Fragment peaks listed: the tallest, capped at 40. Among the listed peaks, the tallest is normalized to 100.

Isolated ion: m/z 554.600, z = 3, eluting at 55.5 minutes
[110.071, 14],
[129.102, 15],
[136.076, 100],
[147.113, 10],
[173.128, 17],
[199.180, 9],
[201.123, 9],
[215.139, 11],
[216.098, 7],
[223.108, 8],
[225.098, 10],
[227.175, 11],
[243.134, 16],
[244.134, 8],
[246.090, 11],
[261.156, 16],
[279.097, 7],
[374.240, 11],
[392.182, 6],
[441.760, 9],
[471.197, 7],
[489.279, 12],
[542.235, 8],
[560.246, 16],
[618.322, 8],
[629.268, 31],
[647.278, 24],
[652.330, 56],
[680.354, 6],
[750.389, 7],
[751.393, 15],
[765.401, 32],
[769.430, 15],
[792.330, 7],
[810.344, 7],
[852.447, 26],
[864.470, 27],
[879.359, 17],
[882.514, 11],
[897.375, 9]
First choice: HSYTASYSIYDLNK - confident
Mods: none
Formula: C75H108N18O25
Calculated monoisotopic mass: 1660.7733 Da
Cleavages seen: 9 of 13
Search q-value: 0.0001
Protein: Dipeptidyl peptidase 4 (Dpp4, P14740)
Protein's organism: Rattus norvegicus
Precursor neutral mass: 1660.778 Da
Assigned peaks: 110.071 = Imm-H; 129.102 = y1-H2O; 136.076 = Imm-Y; 147.113 = y1; 173.128 = internal SI-CO; 201.123 = internal SI; 225.098 = b2; 261.156 = y2; 279.097 = internal YD; 374.240 = y3; 392.182 = internal IYD; 471.197 = b4-H2O; 542.235 = b5-H2O; 560.246 = b5; 629.268 = b6-H2O; 647.278 = b6; 652.330 = y5; 792.330 = b7-H2O; 810.344 = b7; 852.447 = y7; 879.359 = b8-H2O; 897.375 = b8

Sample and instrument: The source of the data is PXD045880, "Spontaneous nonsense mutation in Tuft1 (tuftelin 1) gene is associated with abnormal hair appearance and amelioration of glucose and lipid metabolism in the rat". Material from Rattus norvegicus was analysed. Experimental condition: strain: BXH6 recombinant inbred; material: liver; genotype: Tuft1 nonsense mutant. The protease used was trypsin. Instrument = Orbitrap Exploris 480; fragmentation = HCD.